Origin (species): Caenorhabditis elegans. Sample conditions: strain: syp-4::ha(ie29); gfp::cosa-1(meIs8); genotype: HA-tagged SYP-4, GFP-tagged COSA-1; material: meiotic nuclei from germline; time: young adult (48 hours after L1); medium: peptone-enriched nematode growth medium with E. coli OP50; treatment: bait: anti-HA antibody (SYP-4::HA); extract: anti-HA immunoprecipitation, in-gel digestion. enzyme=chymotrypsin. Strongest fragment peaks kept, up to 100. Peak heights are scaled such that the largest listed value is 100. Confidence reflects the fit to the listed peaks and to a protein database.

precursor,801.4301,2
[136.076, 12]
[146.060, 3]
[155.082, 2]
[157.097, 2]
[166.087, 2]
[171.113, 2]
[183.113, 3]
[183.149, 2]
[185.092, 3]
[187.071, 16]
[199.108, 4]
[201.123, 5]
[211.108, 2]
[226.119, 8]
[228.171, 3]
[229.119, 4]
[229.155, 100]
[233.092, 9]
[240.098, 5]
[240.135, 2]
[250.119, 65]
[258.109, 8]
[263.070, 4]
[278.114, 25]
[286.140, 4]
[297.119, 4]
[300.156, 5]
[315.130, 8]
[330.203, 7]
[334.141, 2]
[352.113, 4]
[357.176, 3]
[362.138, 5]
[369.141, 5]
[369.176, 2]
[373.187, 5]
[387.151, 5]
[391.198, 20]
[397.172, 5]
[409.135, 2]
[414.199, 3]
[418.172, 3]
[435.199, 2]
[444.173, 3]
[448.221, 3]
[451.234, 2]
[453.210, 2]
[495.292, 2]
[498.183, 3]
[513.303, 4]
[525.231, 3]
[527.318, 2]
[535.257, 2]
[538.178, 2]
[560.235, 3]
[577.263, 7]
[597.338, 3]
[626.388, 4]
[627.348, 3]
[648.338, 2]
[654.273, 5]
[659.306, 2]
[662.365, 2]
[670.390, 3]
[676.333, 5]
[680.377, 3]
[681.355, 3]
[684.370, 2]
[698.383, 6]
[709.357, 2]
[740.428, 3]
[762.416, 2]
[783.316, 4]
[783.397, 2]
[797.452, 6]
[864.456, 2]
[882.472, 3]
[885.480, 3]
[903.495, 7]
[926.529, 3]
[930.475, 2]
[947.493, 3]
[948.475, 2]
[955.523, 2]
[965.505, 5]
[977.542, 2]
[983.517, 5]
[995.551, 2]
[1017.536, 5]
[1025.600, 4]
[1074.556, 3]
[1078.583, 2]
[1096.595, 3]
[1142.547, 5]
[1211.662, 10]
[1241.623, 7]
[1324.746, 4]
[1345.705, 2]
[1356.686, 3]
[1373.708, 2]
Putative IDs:
* NYLGEVKVNGPTTPL, 99%
Mods: none; Elemental formula: C72H116N18O23; Error: -0.3 ppm; Bond coverage: 10 of 14; Source protein: Pyruvate carboxylase 1 (pyc-1, O17732); Neutral mass: 1600.846 Da; Order not fixed by the main ion series: N1-Y2, K7-V8, P11-T12, P14-L15
Assignments: 136.076 = imm Y; 155.082 = int. GP; 171.113 = int. LG; 187.071 = int. GE; 199.108 = int. PT; 201.123 = int. EV-CO; 211.108 = int. EV-H2O; 228.171 = int. VK; 229.119 = int. EV; 229.155 = y(2); 250.119 = a(2); 278.114 = b(2); 286.140 = int. GEV; 300.156 = int. LGE; 330.203 = y(3); 357.176 = int. GPTT; 373.187 = b(3)-H2O; 391.198 = b(3); 448.221 = b(4); 513.303 = y(10)++; 560.235 = b(5)-NH3; 577.263 = b(5); 648.338 = a(6); 659.306 = b(6)-NH3; 676.333 = b(6); 681.355 = y(7)-H2O; 885.480 = b(8)-H2O; 903.495 = b(8); 926.529 = y(9); 1017.536 = b(9); 1025.600 = y(10); 1074.556 = b(10); 1211.662 = y(12); 1324.746 = y(13); 1345.705 = a(13); 1356.686 = b(13)-NH3; 1373.708 = b(13)